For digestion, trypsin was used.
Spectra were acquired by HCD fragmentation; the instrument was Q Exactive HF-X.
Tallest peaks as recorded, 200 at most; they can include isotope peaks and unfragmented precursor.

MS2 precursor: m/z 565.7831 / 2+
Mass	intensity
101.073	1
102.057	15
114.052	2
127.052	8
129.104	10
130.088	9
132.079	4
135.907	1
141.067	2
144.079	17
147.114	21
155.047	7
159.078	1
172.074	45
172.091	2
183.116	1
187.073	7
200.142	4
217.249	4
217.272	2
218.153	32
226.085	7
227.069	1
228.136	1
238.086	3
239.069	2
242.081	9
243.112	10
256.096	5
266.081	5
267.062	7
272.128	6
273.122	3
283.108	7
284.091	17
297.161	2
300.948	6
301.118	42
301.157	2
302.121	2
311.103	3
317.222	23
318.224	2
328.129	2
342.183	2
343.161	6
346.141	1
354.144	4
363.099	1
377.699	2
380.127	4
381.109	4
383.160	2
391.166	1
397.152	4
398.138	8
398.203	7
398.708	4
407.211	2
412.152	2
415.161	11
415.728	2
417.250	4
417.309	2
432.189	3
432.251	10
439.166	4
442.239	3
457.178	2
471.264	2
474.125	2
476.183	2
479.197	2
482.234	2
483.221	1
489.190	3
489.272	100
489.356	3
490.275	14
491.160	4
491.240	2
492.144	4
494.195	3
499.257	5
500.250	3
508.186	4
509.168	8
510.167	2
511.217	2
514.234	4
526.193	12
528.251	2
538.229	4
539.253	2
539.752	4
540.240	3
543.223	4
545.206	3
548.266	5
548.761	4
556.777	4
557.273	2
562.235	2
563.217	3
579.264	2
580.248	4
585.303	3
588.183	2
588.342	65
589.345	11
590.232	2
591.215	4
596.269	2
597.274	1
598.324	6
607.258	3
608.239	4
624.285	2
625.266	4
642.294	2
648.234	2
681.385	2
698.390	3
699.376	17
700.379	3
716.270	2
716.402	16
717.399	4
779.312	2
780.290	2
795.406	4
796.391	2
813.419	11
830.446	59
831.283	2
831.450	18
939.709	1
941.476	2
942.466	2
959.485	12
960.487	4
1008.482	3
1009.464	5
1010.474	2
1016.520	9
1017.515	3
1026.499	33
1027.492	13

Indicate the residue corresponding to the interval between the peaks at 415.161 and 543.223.
That is a gap of 128.062, so it matches glutamine (Q) (residue mass 128.059).

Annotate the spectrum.
489.272 → y5
588.342 → y6
830.446 → y8
172.074 → b2
301.118 → b3
218.153 → y2
317.222 → y3
147.114 → y1
831.450 → y8 13C
284.091 → b3-NH3
699.376 → y7-NH3
144.079 → a2
716.402 → y7
102.057 → immonium E
490.275 → y5 13C
959.485 → y9
526.193 → b5-NH3
589.345 → y6 13C
415.161 → b4
813.419 → y8-NH3
129.104 → y1-H2O
432.251 → y4
243.112 → internal NQ
1016.520 → y10
130.088 → y1-NH3
398.138 → b4-NH3
155.047 → b2-NH3
187.073 → internal GE
283.108 → b3-H2O
272.128 → internal VGD
625.266 → b6-NH3
200.142 → y2-H2O
717.399 → y7 13C
543.223 → b5
397.152 → b4-H2O
556.777 → prec-H2O++
960.487 → y9 13C
698.390 → y7-H2O
273.122 → a3
700.379 → y7-NH3 13C
1017.515 → y10 13C
500.250 → y10-NH3++
942.466 → y9-NH3
941.476 → y9-H2O
415.728 → y8++
342.183 → internal NQV
471.264 → y5-H2O
407.211 → y8-NH3++
302.121 → b3 13C
642.294 → b6
318.224 → y3 13C
624.285 → b6-H2O
159.078 → internal GE-CO
101.073 → immonium Q
228.136 → internal QV

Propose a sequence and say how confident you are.
NGENQVGDVAK, 0.99

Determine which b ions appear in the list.
b2, b3, b4, b5 and b6.

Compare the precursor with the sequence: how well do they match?
The calculated value is m/z 565.7755, and the resulting error is +13.5 ppm.

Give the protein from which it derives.
Chaperone protein DnaK (dnaK, A0AB35FWL2, Leuconostoc gelidum), residues 44 to 54; number of other genes with the same peptide: 1.